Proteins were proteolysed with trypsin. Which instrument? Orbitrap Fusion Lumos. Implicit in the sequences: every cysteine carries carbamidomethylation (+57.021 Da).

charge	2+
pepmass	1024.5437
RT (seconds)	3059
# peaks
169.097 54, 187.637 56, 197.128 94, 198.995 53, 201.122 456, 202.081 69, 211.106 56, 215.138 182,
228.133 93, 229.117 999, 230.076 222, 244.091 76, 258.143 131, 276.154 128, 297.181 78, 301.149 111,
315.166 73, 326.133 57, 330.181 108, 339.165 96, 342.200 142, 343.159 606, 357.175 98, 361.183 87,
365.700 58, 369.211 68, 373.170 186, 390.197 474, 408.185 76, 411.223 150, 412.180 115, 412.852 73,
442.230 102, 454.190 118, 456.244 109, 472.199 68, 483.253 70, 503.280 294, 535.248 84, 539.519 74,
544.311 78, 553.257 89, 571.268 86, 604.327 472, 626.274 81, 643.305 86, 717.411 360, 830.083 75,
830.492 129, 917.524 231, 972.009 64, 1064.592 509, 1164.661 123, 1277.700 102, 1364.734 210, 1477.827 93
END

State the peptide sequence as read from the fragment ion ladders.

Since the precursor at m/z 1024.5437 has charge 2+, its neutral mass is 2047.073 Da.

y fragments, read from the C-terminus, starting with one water and one proton (19.018):
y2 276.154: +257.136 = a gap consistent with A + W, or E + K, or R + T
y3 390.197: +114.043 = N
y4 503.280: +113.083 = L/I
y5 604.327: +101.047 = T
y6 717.411: +113.084 = L/I
y7 830.492: +113.081 = L/I
y8 917.524: +87.032 = S
y9 1064.592: +147.068 = F
y11 1277.700: +213.108 = a gap consistent with G + R, or N + V
y12 1364.734: +87.034 = S
y13 1477.827: +113.093 = L/I
From the end of the y ladder to the whole peptide (MH+): 570.25 = an unresolved gap

b series, N-terminal residue first, counted from a proton (1.007):
b2 229.117: +228.110 = a gap consistent with D + L/I, or E + V, or M + P
b3 342.200: +113.083 = L/I
b4 456.244: +114.044 = N
b5 571.268: +115.024 = D

Reading, N- to C-terminus: [228.110]LNDLS[213.108]FSLLTLN[257.136] (unresolved stretches are given as masses). L stands for leucine or isoleucine, which have the same mass.

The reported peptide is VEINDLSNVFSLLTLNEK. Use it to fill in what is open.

228.110 = VE (calculated 228.111)
213.108 = NV (calculated 213.111)
257.136 = EK (calculated 257.138)
The whole peptide comes to 2047.084 Da, against 2047.073 measured.

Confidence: confident, 99%
Fragment ions:
229.12: b(2)
343.16: int. IND
1064.59: y(9)
390.20: y(3)
604.33: y(5)
201.12: a(2)
717.41: y(6)
503.28: y(4)
917.52: y(8)
230.08: int. ND
1364.73: y(12)
373.17: y(3)-NH3
215.14: int. LT
342.20: b(3)
258.14: y(2)-H2O
830.49: y(7)
276.15: y(2)
301.15: int. SNV
456.24: b(4)
1277.70: y(11)
357.18: int. EIN
339.17: int. EIN-H2O
197.13: int. LT-H2O
1477.83: y(13)
228.13: int. IN
553.26: b(5)-H2O
361.18: int. NVF
571.27: b(5)
244.09: int. NE
315.17: int. LSN
202.08: int. SN
472.20: int. EIND
211.11: b(2)-H2O